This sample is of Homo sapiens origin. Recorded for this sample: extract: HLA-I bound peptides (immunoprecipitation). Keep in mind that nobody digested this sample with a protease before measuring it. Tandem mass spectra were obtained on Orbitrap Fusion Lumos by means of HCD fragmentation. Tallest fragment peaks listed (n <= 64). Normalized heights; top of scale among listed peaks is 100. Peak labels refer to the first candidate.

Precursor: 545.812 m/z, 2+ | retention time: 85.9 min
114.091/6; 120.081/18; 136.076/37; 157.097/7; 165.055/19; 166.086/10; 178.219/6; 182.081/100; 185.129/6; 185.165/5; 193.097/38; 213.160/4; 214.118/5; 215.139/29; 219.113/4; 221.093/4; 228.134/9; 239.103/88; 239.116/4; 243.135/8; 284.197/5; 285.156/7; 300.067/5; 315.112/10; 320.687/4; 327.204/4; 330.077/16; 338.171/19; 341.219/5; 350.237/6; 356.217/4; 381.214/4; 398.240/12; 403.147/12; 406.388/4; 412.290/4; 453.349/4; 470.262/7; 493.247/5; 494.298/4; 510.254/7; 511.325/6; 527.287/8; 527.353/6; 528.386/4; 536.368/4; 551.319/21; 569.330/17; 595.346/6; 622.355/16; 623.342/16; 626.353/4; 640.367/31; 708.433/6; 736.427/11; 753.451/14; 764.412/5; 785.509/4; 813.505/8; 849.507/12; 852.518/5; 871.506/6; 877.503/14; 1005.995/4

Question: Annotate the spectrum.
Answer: 182.081 y1, 239.103 y2, 136.076 Imm-Y, 640.367 b6, 215.139 a2, 551.319 b5-H2O, 338.171 y3, 569.330 b5, 622.355 b6-H2O, 623.342 b6-NH3, 753.451 b7, 398.240 LNVA internal, 736.427 b7-NH3, 228.134 LN internal, 243.135 b2, 157.097 VG internal, 470.262 b4, 285.156 NVA internal, 185.129 AI internal, 214.118 NV internal, 185.165 IV-CO internal, 284.197 VAI internal, 341.219 ILN internal, 852.518 b8, 356.217 b3, 221.093 y2-H2O, 327.204 LNV internal, 213.160 IV internal

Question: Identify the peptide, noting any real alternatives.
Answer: EILNVAIVGY, probability 99%

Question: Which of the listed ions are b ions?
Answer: b2, b3, b4, b5, b6, b7 and b8.